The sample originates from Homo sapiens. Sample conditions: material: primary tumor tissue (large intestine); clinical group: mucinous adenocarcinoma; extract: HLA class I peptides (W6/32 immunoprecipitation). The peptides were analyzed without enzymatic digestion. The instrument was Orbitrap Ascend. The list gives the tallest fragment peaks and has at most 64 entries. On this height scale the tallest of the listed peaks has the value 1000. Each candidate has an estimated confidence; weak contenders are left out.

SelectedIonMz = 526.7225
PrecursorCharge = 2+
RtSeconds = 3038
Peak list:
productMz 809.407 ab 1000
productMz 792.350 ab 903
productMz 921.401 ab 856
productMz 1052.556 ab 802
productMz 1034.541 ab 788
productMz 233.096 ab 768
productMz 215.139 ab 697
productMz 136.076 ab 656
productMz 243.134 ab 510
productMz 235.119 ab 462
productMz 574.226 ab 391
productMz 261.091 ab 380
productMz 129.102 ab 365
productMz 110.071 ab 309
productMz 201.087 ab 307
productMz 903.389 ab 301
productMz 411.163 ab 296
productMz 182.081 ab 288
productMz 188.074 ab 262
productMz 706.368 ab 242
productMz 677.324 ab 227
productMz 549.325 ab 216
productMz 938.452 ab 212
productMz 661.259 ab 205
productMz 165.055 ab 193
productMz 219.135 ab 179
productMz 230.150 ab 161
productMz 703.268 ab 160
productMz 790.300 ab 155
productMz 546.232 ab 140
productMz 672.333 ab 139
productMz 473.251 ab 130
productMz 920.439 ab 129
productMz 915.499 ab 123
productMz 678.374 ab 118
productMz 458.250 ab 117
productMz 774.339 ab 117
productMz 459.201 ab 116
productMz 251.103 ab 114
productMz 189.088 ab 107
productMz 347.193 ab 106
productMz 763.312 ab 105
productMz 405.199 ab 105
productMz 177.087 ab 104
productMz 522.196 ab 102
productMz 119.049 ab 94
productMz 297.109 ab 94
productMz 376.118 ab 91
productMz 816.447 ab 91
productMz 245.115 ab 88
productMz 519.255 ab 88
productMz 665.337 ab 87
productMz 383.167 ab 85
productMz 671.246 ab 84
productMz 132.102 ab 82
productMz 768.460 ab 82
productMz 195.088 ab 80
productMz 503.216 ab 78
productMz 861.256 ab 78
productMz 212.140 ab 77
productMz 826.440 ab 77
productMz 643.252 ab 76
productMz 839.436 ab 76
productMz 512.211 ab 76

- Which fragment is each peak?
  132.10 y(1) | 219.14 y(2) | 519.26 y(4) | 677.32 y(6) | 792.35 y(7) | 921.40 y(8) | 261.09 b(2) | 376.12 b(3) | 671.25 b(6) | 774.34 y(7)-H2O | 903.39 y(8)-H2O | 233.10 a(2) | 643.25 a(6) | 411.16 int(DTGH) | 459.20 int(TGHY) | 110.07 imm. H | 136.08 imm. Y

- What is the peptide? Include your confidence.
  MEDTGHYSI
Probability: 0.99
Alternative assignments: -
Likely co-fragmented peptide: IEMETKTSI, 2+, precursor 526.27. Ions: 243.13 b(2) | 503.22 b(4) | 549.33 y(5) | 809.41 y(7) | 920.44 b(8) | 938.45 y(8)